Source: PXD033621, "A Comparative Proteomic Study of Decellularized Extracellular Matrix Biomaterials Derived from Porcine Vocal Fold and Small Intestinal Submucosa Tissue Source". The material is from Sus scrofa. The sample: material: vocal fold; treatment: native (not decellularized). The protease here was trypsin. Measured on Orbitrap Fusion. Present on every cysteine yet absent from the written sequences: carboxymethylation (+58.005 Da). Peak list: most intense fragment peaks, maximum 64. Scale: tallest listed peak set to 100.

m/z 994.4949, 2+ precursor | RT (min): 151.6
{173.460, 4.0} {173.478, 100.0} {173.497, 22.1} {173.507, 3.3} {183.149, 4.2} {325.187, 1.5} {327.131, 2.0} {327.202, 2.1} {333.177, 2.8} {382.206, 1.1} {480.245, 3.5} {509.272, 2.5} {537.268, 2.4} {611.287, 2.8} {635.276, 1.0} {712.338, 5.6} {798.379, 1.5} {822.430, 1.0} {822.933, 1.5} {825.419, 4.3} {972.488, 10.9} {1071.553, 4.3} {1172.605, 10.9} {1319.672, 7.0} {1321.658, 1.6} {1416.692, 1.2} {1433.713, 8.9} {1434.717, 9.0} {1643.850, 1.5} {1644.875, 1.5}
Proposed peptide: EASGPINFTVFLTMFGEK
Estimated confidence: very strong
Monoisotopic mass: 1986.9761 Da
Mass error: -0.4 ppm
Intensity explained: 37%
Backbone bonds with an ion: 11 of 17
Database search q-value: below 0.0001
Observed mass: 1986.975 Da
Order not shown by the fragments: E1-G4, P5-I6, G16-K18
Peaks accounted for: 333.177 [y3 +GEK], 480.245 [y4 +F], 611.287 [y5 +M], 712.338 [y6 +T], 825.419 [y7 +L], 972.488 [y8 +F], 1071.553 [y9 +V], 1172.605 [y10 +T], 1319.672 [y11 +F], 1433.713 [y12 +N], 1643.850 [y14 +PI], 822.430 [y14(2+)], 1416.692 [y12-NH3], 327.131 [b4-H2O], 537.268 [b6-H2O], 798.379 [b8-H2O], 325.187 [int PIN], 822.933 [y14(2+)+i], 1434.717 [y12+i]